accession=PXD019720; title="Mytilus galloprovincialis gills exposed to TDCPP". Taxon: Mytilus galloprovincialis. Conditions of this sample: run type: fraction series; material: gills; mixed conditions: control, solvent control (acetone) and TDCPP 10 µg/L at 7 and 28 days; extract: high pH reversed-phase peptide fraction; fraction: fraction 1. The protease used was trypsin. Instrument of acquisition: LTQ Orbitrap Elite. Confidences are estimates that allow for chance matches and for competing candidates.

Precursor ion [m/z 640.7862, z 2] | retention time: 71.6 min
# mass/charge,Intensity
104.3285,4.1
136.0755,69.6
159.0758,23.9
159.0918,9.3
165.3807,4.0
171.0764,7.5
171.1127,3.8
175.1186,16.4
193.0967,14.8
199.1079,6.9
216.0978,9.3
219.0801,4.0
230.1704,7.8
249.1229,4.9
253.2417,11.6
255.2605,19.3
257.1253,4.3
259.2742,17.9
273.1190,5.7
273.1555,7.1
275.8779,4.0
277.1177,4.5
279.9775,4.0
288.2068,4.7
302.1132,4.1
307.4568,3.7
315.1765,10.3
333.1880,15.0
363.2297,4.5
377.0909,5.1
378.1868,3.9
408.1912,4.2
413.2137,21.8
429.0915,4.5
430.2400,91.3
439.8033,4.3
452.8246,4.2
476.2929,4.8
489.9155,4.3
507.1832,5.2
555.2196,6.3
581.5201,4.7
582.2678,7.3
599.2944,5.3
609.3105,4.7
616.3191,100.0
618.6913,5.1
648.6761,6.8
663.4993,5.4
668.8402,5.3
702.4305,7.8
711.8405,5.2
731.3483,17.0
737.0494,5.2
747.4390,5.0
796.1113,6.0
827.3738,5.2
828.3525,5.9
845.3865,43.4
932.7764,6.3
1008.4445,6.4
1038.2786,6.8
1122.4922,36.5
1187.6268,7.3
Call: SAGGYNDWPTGR
Posterior probability: 99%
Calculated mass: 1279.5582 Da
Precursor error: -0.2 ppm
From protein: Creatine kinase (MGAL_10B074657, A0A8B6CKS3)
Protein's organism: Mytilus galloprovincialis
Measured neutral mass: 1279.558 Da
Order not shown by the fragments: S1-A2, T10-G11
Fragment annotation:
y5	616.3191
y4	430.2400
imm(Y)	136.0755
y7	845.3865
y10	1122.4922
b2	159.0758
y4-NH3	413.2137
y6	731.3483
y1	175.1186
y3	333.1880
y3-H2O	315.1765
b3	216.0978
imm(W)	159.0918
int PT	199.1079
y8	1008.4445
b4	273.1190
y5-NH3	599.2944
y7-H2O	827.3738
int DW	302.1132
int PT-CO	171.1127